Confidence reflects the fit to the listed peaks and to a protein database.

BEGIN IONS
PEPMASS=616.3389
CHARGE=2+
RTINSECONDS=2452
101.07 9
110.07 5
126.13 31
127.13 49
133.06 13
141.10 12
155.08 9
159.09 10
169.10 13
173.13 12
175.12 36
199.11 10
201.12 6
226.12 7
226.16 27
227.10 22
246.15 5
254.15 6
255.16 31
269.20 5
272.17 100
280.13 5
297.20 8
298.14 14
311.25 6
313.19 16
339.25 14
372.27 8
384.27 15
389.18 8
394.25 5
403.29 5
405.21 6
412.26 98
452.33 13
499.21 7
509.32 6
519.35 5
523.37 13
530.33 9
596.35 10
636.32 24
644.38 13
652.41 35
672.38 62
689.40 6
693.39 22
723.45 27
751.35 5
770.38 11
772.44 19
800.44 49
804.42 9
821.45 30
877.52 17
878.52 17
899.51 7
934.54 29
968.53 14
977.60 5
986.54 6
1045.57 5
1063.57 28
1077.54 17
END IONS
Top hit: APEIQYLLER
Match confidence: near certain
Modified residues: none
Theoretical neutral mass: 1230.6608 Da
Share of listed intensity explained: 19%
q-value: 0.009
Source protein: Pyruvate dehydrogenase E1 component (aceE, A0AA45LD23)
Position in protein: 469-478
Order taken from the database: A1-P2, L7-E9
Peak assignments: 101.07 immonium Q, 141.10 a2+, 169.10 b2+, 175.12 y1+, 280.13 b3-H2O+, 298.14 b3+, 530.33 y4+, 693.39 y5+, 804.42 y6-NH3+, 821.45 y6+, 934.54 y7+, 1045.57 y8-H2O+, 1063.57 y8+

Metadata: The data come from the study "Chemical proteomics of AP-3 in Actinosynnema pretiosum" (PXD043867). Derived from Actinosynnema pretiosum. The study asks which proteins of the ansamitocin P-3 (AP-3) producer Actinosynnema pretiosum bind its own product. Cell lysates were photo-crosslinked with an AP-3-derived diazirine-alkyne probe (QG-YNE) or a control probe lacking AP-3 (dead-YNE), enriched on streptavidin, and compared by TMT 2-plex in three assays with different UV exposure times. Mycelial lysate incubated with probe, UV 365 nm crosslinking, click to biotin-azide, streptavidin enrichment, on-bead trypsin digestion, TMT 126 (dead-YNE) / 127 (QG-YNE) labelling; nanoLC PepMap C18, Orbitrap Fusion Lumos. Experimental condition: strain: ATCC 31280; material: mycelium cell lysate; genotype: wild type; extract: photoaffinity probe pull-down, streptavidin enrichment; tmt mix: dead-YNE control probe (126) and QG-YNE AP-3 probe (127). The peptides come from proteins digested with trypsin. Acquisition details: instrument Orbitrap Fusion Lumos, fragmentation HCD.